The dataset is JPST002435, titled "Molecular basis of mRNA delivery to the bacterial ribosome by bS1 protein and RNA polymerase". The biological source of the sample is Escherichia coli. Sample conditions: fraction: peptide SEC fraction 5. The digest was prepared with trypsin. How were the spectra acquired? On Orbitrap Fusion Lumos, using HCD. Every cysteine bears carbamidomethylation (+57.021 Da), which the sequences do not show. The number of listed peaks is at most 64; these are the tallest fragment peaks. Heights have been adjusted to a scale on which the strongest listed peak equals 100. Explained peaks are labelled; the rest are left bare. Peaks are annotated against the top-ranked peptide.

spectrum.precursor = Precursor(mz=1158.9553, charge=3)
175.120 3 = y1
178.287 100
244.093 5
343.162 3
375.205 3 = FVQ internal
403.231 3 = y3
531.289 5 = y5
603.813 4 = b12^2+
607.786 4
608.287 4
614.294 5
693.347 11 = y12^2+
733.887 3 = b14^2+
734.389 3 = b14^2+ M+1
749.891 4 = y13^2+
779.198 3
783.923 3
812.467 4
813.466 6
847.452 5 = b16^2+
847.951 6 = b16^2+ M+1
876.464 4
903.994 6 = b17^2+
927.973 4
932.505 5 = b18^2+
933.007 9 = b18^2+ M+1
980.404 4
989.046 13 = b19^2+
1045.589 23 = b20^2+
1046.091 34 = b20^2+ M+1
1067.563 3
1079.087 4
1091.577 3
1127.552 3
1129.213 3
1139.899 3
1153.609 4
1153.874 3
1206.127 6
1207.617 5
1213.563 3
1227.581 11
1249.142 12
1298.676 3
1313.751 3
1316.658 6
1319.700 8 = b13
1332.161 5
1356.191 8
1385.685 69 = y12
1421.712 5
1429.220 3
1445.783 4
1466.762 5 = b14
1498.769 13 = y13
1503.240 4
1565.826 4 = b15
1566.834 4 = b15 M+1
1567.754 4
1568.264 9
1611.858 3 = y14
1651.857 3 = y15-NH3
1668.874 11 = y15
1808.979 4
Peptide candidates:
1. VSGDIHNIELAGIFVQIGLLPNTNWLEGAVER (fairly high, 90%)
Modifications: none; Precursor error: +3.8 ppm; Bond coverage: 12 of 31; Protein's organism: Escherichia coli